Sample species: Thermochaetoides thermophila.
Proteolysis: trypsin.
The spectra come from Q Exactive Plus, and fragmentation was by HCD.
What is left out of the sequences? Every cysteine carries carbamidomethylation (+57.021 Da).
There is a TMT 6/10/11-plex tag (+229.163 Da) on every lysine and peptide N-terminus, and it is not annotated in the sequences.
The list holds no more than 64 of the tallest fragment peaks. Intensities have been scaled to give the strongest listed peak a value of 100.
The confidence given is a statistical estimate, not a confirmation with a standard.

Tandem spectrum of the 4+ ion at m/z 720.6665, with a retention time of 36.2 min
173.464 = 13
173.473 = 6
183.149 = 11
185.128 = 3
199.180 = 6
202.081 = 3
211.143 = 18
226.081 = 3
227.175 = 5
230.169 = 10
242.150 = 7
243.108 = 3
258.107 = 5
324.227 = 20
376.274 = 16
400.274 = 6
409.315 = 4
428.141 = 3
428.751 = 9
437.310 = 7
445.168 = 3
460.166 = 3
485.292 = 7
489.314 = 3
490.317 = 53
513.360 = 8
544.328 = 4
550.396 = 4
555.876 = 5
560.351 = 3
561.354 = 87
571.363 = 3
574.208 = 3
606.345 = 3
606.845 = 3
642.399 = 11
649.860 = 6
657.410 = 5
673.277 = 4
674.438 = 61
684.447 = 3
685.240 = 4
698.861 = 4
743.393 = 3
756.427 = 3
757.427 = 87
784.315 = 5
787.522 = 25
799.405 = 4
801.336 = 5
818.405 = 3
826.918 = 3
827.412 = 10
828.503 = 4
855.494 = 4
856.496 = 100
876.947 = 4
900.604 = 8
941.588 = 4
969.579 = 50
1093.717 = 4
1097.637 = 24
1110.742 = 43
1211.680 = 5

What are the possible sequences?
AVLEDVLQNSDAEGVPLLILANK
Posterior probability: 99%
Other contenders: none close

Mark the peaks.
376.274 (y1); 490.317 (y2); 561.354 (y3); 674.438 (y4); 787.522 (y5); 900.604 (y6); 1110.742 (y8); 555.876 (y8++); 400.274 (b2); 513.360 (b3); 642.399 (b4); 757.427 (b5); 856.496 (b6); 969.579 (b7); 1097.637 (b8); 1211.680 (b9); 544.328 (y3-NH3); 657.410 (y4-NH3); 1093.717 (y8-NH3); 828.503 (a6); 941.588 (a7); 183.149 (int(PL-CO)); 185.128 (int(LA)); 199.180 (int(LL-CO)); 202.081 (int(NS)); 211.143 (int(PL)); 227.175 (int(LL)); 242.150 (int(LQ)); 243.108 (int(QN)); 258.107 (int(AEG)); 324.227 (int(PLL)); 437.310 (int(PLLI)); 445.168 (int(QNSD)); 550.396 (int(PLLIL)); 230.169 (tag ion)

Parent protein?
Putative ADP-ribosylation factor (CTHT_0027500, G0S756, Chaetomium thermophilum), residues 122 to 144.

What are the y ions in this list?
y1, y2, y3, y4, y5, y6 and y8.